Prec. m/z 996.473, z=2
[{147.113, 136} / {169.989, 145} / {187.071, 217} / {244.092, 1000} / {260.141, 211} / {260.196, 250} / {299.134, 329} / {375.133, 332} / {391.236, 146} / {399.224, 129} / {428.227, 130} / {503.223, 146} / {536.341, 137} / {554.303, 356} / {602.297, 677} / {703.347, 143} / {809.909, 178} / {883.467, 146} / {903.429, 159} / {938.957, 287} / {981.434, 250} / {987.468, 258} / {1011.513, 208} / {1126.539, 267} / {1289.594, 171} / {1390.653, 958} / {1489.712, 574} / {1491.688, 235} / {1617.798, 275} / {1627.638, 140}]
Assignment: DAGMKVTYDEAKEYMLK
P(correct): 0.99
Explained intensity: 82%; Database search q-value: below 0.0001; Stretches of unproven order: E10-E13
Peak labels:
[{147.113, 136} = y1 / {169.989, 145} = unknown / {187.071, 217} = b2 / {244.092, 1000} = b3 / {260.141, 211} = MK internal / {260.196, 250} = y2 / {299.134, 329} = unknown / {375.133, 332} = b4 / {391.236, 146} = y3 / {399.224, 129} = unknown / {428.227, 130} = unknown / {503.223, 146} = b5 / {536.341, 137} = unknown / {554.303, 356} = y4 / {602.297, 677} = b6 / {703.347, 143} = b7 / {809.909, 178} = unknown / {883.467, 146} = unknown / {903.429, 159} = y15(2+) / {938.957, 287} = y16(2+) / {981.434, 250} = b9 / {987.468, 258} = precursor-18(2+) / {1011.513, 208} = y8 / {1126.539, 267} = y9 / {1289.594, 171} = y10 / {1390.653, 958} = y11 / {1489.712, 574} = y12 / {1491.688, 235} = unknown / {1617.798, 275} = y13 / {1627.638, 140} = unknown]

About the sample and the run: The biological source of the sample is Bacillus atrophaeus ATCC 9372. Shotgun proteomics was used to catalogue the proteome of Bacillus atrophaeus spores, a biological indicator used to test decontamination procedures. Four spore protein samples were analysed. Experimental condition: strain: ATCC 9372; material: spores; extract: SDS-PAGE single band, trypsin digest. Peptides were generated by digestion with trypsin. The instrument used was Q Exactive HF.